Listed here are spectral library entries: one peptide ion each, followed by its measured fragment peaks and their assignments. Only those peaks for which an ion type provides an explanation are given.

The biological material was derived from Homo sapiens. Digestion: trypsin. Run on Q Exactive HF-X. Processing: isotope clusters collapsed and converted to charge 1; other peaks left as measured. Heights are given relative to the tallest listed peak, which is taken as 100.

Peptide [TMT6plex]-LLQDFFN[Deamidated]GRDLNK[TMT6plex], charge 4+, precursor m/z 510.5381
```
mz=101.071; y=3; annotation=Imm-Q
mz=120.081; y=100; annotation=Imm-F
mz=230.170; y=26; annotation=cleaved tag
mz=315.259; y=4; annotation=a1
mz=343.254; y=16; annotation=b1
mz=376.276; y=52; annotation=y1
mz=456.338; y=17; annotation=b2
mz=490.321; y=5; annotation=y2
mz=584.397; y=4; annotation=b3
mz=699.424; y=26; annotation=b4
mz=931.552; y=24; annotation=y6
mz=1046.579; y=26; annotation=y7
mz=1193.648; y=23; annotation=y8
```
Match confidence: secure, 98%

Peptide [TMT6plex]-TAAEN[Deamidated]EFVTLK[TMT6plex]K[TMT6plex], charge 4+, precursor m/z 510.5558
```
mz=102.055; y=14; annotation=Imm-E
mz=120.081; y=49; annotation=Imm-F
mz=217.082; y=6; annotation=int. EN[Deamidated]-CO
mz=219.149; y=11; annotation=int. FV-CO
mz=227.066; y=4; annotation=int. EN[Deamidated]-H2O
mz=230.170; y=21; annotation=cleaved tag
mz=245.077; y=9; annotation=int. EN[Deamidated]
mz=247.144; y=3; annotation=int. FV
mz=331.217; y=5; annotation=b1
mz=374.261; y=2; annotation=a2
mz=376.276; y=14; annotation=y1
mz=402.257; y=16; annotation=b2
mz=445.299; y=4; annotation=a3
mz=473.293; y=27; annotation=b3
mz=574.342; y=6; annotation=a4
mz=602.337; y=26; annotation=b4
mz=717.364; y=25; annotation=b5
mz=733.533; y=13; annotation=y2
mz=818.413; y=4; annotation=a6
mz=828.395; y=3; annotation=b6-H2O
mz=846.407; y=28; annotation=b6
mz=846.621; y=18; annotation=y3
mz=947.669; y=100; annotation=y4
mz=965.479; y=2; annotation=a7
mz=993.475; y=6; annotation=b7
mz=1046.738; y=41; annotation=y5
mz=1193.807; y=47; annotation=y6
mz=1304.836; y=3; annotation=y7-H2O
mz=1322.847; y=3; annotation=y7
mz=1437.872; y=4; annotation=y8
```
Match confidence: secure, 99%

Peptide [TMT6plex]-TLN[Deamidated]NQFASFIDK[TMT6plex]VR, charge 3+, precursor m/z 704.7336
```
mz=101.071; y=10; annotation=Imm-Q
mz=120.081; y=77; annotation=Imm-F
mz=175.119; y=37; annotation=y1
mz=230.170; y=98; annotation=cleaved tag
mz=331.218; y=20; annotation=b1
mz=444.302; y=20; annotation=b2
mz=559.329; y=39; annotation=b3
mz=631.446; y=49; annotation=y3
mz=673.372; y=32; annotation=b4
mz=746.474; y=9; annotation=y4
mz=801.431; y=22; annotation=b5
mz=859.560; y=8; annotation=y5
mz=948.502; y=8; annotation=b6
mz=1093.659; y=22; annotation=y7
mz=1164.695; y=17; annotation=y8
mz=1311.767; y=8; annotation=y9
mz=1422.787; y=23; annotation=y10-NH3
mz=1439.821; y=8; annotation=y10
mz=1553.864; y=25; annotation=y11
mz=1668.892; y=10; annotation=y12
mz=1781.982; y=7; annotation=y13
mz=2112.188; y=100; annotation=precursor
```
Match confidence: secure, 99%

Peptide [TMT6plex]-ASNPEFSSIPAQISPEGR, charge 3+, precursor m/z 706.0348
```
mz=101.071; y=16; annotation=Imm-Q
mz=102.055; y=14; annotation=Imm-E
mz=120.081; y=53; annotation=Imm-F
mz=175.119; y=35; annotation=y1
mz=230.170; y=76; annotation=cleaved tag
mz=232.141; y=11; annotation=y2
mz=284.125; y=19; annotation=int. PEG
mz=297.156; y=25; annotation=int. PAQ
mz=458.236; y=12; annotation=y4
mz=502.282; y=73; annotation=b3
mz=545.267; y=17; annotation=y5
mz=599.334; y=16; annotation=b4
mz=658.352; y=13; annotation=y6
mz=700.384; y=12; annotation=a5
mz=711.350; y=15; annotation=b5-NH3
mz=728.378; y=75; annotation=b5
mz=786.409; y=11; annotation=y7
mz=857.450; y=9; annotation=y8
mz=954.501; y=100; annotation=y9
mz=1031.499; y=24; annotation=b8-H2O
mz=1049.510; y=9; annotation=b8
mz=1224.629; y=8; annotation=y12-NH3
```
Match confidence: secure, 99%